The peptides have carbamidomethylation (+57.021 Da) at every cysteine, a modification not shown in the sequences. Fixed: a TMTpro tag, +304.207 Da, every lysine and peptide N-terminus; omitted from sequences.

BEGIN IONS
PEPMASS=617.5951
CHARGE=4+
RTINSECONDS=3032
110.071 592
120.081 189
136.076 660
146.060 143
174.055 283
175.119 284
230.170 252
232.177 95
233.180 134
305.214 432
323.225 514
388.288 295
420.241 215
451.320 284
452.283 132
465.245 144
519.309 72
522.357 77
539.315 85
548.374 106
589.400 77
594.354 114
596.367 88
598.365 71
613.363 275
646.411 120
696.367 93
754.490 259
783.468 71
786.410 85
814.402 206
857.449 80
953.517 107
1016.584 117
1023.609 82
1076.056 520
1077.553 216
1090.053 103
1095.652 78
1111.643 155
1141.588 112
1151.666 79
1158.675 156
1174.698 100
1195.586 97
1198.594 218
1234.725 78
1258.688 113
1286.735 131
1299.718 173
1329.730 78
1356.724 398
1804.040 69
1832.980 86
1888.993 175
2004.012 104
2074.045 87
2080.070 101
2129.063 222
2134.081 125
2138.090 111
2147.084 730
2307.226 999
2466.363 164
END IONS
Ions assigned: 120.081 imm(F), 175.119 y1, 305.214 cleaved tag, 420.241 b1, 519.309 b2, 754.490 y3, 857.449 b9²⁺, 1016.584 y5, 1111.643 b4, 1356.724 y8
Peptide: DVCKPNEFDKFR
Confidence: fairly confident
Other candidates: -
Chemical formula: C92[13C]21H178N22[15N]6O30S; Calculated monoisotopic mass: 2466.3511 Da; Mass error: +0.1 ppm; Matched intensity: 17%; Cleavages seen: 6 of 11; Organism: Rattus norvegicus; Neutral mass: 2466.351 Da; Order not fixed by the main ion series: C3-K4, P5-E7, F8-D9, K10-F11

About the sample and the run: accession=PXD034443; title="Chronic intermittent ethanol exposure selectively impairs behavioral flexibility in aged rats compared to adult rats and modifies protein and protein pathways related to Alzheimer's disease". organism=Rattus norvegicus. Sample details: material: hippocampus; time: aged (70 weeks old at start); tmt mix: ethanol gavage and water gavage rats; fraction: 7. Digestion was done with trypsin. Instrument = Q Exactive HF.